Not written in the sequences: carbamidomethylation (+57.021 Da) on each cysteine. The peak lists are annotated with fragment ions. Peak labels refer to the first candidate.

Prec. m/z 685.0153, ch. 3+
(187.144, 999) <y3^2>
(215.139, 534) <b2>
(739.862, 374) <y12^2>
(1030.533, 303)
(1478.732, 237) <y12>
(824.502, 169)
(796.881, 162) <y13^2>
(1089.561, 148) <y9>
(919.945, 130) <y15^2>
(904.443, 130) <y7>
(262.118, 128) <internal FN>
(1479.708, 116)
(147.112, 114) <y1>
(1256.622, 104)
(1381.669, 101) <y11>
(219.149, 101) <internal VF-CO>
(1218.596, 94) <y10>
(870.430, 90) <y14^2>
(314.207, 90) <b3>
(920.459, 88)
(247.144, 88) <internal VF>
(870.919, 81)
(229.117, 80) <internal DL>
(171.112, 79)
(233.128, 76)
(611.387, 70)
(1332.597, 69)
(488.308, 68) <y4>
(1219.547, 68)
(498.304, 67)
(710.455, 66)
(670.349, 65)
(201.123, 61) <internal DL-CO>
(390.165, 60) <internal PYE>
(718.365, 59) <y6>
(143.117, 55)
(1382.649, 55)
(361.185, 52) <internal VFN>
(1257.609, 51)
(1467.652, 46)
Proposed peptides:
#1 TLVFNPYEGKWDDDLLK (confidence 0.99)
PTMs: none | Calculated monoisotopic mass: 2052.0204 Da | Precursor error: +1.8 ppm | Intensity explained: 71% | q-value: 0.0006 | Measured neutral mass: 2052.024 Da | Residues whose order the peaks leave open: T1-L2, G9-K10

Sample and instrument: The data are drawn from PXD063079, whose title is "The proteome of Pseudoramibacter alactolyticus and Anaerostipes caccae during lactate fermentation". Organisms in this study: Anaerostipes caccae and Pseudoramibacter alactolyticus. Sample details: material: cells; time: mid-exponential phase. Enzymatic digestion was performed using trypsin. Peptides were fragmented with HCD and the spectra were recorded on Q Exactive.